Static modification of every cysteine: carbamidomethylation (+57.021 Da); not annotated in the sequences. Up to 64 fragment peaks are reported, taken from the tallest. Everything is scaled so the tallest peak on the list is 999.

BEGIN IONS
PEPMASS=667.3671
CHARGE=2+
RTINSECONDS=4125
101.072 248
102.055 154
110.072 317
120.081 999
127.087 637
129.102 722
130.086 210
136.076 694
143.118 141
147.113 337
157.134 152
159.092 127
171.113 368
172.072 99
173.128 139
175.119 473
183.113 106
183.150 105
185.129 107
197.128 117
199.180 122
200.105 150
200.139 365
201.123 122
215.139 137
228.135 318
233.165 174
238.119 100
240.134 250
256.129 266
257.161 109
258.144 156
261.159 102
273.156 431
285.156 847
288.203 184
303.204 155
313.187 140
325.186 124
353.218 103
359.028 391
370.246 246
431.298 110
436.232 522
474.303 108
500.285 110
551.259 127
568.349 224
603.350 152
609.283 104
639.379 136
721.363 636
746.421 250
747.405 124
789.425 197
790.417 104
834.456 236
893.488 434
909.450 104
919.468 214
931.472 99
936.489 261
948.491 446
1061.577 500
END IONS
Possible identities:
  LGNIFWEK[Carbamyl]GVK (confidence 90%)
Molecular formula: C63H96N16O16; Intensity explained: 31%; Backbone bonds with an ion: 8 of 10; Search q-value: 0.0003; Observed mass: 1332.720 Da
Identified fragments: 102.055 -> imm(E); 120.081 -> imm(F); 129.102 -> y1-H2O; 130.086 -> y1-NH3; 143.118 -> a2; 147.113 -> y1; 159.092 -> imm(W); 171.113 -> b2; 257.161 -> a3; 285.156 -> b3; 303.204 -> y3; 474.303 -> y4; 603.350 -> y5; 789.425 -> y6; 919.468 -> y7-NH3; 936.489 -> y7

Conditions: The material is from Dreissena polymorpha. Digestion enzyme: trypsin. The peptides were measured on Q Exactive.